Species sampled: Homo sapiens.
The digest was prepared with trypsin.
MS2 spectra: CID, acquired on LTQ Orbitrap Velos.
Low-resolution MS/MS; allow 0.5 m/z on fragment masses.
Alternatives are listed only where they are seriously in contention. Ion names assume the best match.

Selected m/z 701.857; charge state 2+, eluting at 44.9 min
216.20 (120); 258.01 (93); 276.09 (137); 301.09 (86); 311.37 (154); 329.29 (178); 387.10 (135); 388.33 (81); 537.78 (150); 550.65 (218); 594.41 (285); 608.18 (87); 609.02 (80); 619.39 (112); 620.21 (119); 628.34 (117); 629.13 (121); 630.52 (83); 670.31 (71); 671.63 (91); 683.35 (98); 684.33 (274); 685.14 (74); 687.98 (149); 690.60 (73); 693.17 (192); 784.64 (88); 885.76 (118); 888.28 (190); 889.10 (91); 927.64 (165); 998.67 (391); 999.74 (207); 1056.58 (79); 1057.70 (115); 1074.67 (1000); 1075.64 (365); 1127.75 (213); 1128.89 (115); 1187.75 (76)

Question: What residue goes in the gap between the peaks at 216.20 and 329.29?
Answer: Spacing 113.09 -> leucine or isoleucine (L/I), residue mass 113.08.

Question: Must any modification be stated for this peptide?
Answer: No, none to report.

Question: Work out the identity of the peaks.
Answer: 276.09 (y2), 619.39 (y5), 1074.67 (y9), 537.78 (y9++), 1187.75 (y10), 594.41 (y10++), 216.20 (b2), 329.29 (b3), 784.64 (b7), 998.67 (b9), 1127.75 (b10), 1056.58 (y9-H2O), 1057.70 (y9-NH3), 311.37 (b3-H2O), 693.17 (precursor-H2O++), 999.74 (b9 13C), 1075.64 (y9 13C), 1128.89 (b10 13C)

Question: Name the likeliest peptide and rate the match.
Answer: NTLPTKETIEQE 99%

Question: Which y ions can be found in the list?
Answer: y2, y5, y9 and y10.

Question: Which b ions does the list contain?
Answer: b2, b3, b7, b9 and b10.